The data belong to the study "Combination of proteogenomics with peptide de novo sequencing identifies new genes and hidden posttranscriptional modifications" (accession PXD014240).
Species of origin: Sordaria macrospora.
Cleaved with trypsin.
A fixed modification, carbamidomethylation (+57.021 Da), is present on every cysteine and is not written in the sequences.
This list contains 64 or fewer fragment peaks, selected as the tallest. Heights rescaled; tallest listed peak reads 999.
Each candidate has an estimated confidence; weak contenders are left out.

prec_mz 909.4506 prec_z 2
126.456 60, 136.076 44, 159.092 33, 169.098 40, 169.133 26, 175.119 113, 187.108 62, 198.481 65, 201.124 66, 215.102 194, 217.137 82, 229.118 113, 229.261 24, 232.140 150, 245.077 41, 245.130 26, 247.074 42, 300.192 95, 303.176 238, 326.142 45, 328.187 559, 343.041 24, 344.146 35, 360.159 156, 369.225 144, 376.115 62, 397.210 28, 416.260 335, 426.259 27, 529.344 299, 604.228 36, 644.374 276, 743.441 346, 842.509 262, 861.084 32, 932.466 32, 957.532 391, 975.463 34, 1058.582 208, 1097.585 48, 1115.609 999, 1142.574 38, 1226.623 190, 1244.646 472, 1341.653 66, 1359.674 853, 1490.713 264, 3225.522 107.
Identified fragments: y11 at 1115.609, y13 at 1359.674, b3 at 328.187, y12 at 1244.646, y9 at 957.532, y7 at 743.441, y4 at 416.260, y5 at 529.344, y6 at 644.374, y14 at 1490.713, y8 at 842.509, y3 at 303.176, y10 at 1058.582, b2 at 215.102, y12-H2O at 1226.623, int(DLM) at 360.159, y2 at 232.140, int(DL) at 229.118, y1 at 175.119, a3 at 300.192, int(LM-CO) at 217.137, y13-H2O at 1341.653, int(DL-CO) at 201.124, int(MDE) at 376.115, a2 at 187.108, y11-H2O at 1097.585, int(MD) at 247.074, int(DE) at 245.077, int(LM) at 245.130
Best match: VDLMDEGTDVVDILAGR
Assignment confidence: 0.99
Also possible: none in contention
Modified residues: none
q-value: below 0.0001
Protein's organism: Sordaria macrospora
Measured neutral mass: 1816.887 Da
Order not fixed by the main ion series: V1-D2